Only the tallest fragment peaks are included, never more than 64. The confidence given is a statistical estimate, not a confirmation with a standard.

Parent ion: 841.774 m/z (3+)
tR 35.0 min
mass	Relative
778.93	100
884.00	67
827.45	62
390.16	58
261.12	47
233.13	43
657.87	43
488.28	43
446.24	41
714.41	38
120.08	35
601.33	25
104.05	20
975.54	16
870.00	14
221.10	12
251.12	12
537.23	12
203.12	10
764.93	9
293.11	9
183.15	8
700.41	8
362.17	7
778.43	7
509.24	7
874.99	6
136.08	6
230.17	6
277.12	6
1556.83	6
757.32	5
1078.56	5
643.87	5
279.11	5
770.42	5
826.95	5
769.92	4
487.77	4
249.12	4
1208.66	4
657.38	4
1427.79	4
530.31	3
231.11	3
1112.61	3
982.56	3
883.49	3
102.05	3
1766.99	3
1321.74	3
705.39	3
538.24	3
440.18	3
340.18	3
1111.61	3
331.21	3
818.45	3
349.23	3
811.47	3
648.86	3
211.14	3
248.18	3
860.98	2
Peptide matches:
1) [+229.1629]-TN[+0.9840]GK[+229.1629]DPELLEPIPYEFMA | very high, 99%
PTMs: a TMT 6/10/11-plex tag on the N-terminus, deamidation on N2 and a TMT 6/10/11-plex tag on K4; Molecular formula: C110[13C]8H181N21[15N]2O35S; Explained intensity: 87%; Source protein: Large ribosomal subunit protein eL21 (RPL21, R4GIQ2); Protein's organism: Gallus gallus; Stretches of unproven order: G3-D5, P6-E7, P13-E15, M17-A18
Matched peaks: immonium E = 102.05 | immonium M = 104.05 | immonium F = 120.08 | immonium Y = 136.08 | internal PI-CO = 183.15 | internal PI = 211.14 | y2 = 221.10 | whole tag = 230.17 | internal PY-CO = 233.13 | internal EF-CO = 249.12 | internal FM-CO = 251.12 | internal PY = 261.12 | internal EF = 277.12 | internal FM = 279.11 | internal YE = 293.11 | b1 = 331.21 | internal PEL = 340.18 | internal PYE = 390.16 | internal YEF = 440.18 | b2 = 446.24 | b5^2 = 488.28 | internal N[+0.9840]GK[+229.1629] = 530.31 | internal PYEF = 537.23 | b7^2 = 601.33 | b8-H2O^2 = 648.86 | b8^2 = 657.87 | b9-H2O^2 = 705.39 | b9^2 = 714.41 | y6 = 757.32 | b10-H2O^2 = 769.92 | b10-NH3^2 = 770.42 | b10^2 = 778.93 | b11-H2O^2 = 818.45 | b11^2 = 827.45 | b12-H2O^2 = 874.99 | b12^2 = 884.00 | b5 = 975.54 | b15^2 = 1078.56 | b9 = 1427.79 | b12 = 1766.99

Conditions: Material from Gallus gallus was analysed. The sample: strain: specific-pathogen-free chicken; material: bursa of Fabricius; fraction: 5. Cleavage enzyme: trypsin. Tandem mass spectra were obtained on Q Exactive Plus by means of HCD fragmentation.